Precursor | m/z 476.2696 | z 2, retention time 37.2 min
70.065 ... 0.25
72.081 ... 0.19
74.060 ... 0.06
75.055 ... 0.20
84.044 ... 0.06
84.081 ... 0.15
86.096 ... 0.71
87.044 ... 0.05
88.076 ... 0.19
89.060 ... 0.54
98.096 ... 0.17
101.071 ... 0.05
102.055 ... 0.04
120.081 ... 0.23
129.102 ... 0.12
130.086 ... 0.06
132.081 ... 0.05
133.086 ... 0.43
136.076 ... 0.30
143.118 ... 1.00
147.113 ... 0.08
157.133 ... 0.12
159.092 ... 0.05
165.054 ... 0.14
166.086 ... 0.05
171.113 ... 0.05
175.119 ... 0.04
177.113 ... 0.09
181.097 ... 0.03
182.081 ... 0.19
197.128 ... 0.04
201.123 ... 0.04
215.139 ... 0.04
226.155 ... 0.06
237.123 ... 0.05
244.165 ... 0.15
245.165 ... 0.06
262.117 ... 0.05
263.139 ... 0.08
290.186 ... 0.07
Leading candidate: (+57.02)-IFNLYPK, probability 25%
Observed mass: 950.525 Da
Labelled peaks:
  143.118 a1
  86.096 immonium L/I
  136.076 immonium Y
  70.065 immonium P
  120.081 immonium F
  84.081 immonium K-NH3
  244.165 y2
  129.102 y1-H2O
  147.113 y1
  290.186 a2
  226.155 y2-H2O
  130.086 y1-NH3
  262.117 internal FN
  171.113 b1

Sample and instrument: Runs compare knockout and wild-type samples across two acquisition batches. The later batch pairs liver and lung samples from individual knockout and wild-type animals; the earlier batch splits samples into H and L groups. Digested with trypsin. Fragmentation mode: HCD.